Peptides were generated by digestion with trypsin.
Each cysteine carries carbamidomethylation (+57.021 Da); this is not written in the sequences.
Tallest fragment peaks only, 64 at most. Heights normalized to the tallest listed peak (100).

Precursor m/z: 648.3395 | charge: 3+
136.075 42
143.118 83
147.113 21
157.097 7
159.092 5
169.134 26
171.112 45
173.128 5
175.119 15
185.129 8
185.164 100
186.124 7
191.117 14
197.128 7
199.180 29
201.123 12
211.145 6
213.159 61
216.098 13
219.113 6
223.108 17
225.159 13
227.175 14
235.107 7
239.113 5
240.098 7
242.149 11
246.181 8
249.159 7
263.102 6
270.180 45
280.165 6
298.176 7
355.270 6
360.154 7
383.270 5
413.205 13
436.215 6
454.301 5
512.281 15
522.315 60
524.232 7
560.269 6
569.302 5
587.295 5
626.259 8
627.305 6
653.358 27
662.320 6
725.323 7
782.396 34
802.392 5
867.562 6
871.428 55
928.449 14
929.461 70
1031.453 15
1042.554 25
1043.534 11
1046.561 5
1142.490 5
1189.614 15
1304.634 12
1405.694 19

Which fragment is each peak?
mz,ion
175.119,y1 +R
522.315,y4 +PHI
653.358,y5 +M
782.396,y6 +E
929.461,y7 +F
1042.554,y8 +L
1189.614,y9 +F
1304.634,y10 +D
1405.694,y11 +T
213.159,b2 +LV
185.164,a2
280.165,int PVT-H2O
298.176,int PVT
413.205,int PVTD
560.269,int PVTDF

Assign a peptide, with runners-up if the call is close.
LVEPVTDFLFEMPHIR (0.99)

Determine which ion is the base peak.
m/z 185.164, ion a2, the first 2 residues (LV), charge 1+, minus CO.

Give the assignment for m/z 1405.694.
m/z 1405.694 is labelled y11, which refers to the last 11 residues (TDFLFEMPHIR), charge 1+.

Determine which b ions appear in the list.
b2.

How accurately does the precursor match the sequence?
The computed m/z is 648.3414; the error is therefore -2.9 ppm.